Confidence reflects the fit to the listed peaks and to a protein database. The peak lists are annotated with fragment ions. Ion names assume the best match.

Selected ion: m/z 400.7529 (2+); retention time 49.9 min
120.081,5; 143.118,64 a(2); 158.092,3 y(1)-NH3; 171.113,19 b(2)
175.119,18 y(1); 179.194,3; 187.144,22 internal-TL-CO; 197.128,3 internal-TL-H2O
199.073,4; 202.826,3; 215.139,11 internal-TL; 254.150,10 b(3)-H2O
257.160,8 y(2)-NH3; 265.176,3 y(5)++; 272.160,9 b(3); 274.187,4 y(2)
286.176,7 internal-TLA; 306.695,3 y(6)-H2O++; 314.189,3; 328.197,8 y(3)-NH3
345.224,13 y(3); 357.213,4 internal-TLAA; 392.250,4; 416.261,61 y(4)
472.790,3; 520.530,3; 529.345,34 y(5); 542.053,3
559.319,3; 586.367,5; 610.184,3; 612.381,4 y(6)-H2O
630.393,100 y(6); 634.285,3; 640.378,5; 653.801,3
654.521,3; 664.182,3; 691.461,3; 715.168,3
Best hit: AVTLAAVR (99%)
Formula: C35H65N11O10
Calculated monoisotopic mass: 799.4916 Da
Precursor error: -0.4 ppm
Intensity explained: 87%
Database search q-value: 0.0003
Protein: MI domain-containing protein (CHLRE_09g415800v5, A0A2K3DG12)
Protein's organism: Chlamydomonas reinhardtii
Measured neutral mass: 799.491 Da
Order taken from the database: A1-V2

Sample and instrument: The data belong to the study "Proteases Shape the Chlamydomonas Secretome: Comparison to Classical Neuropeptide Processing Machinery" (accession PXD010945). Taxonomy: Chlamydomonas reinhardtii. Conditions of this sample: material: soluble secretome of mating gametes; extract: SDS-PAGE gel slice, tryptic digest. Protein digestion was performed with trypsin. Instrument = Orbitrap Fusion.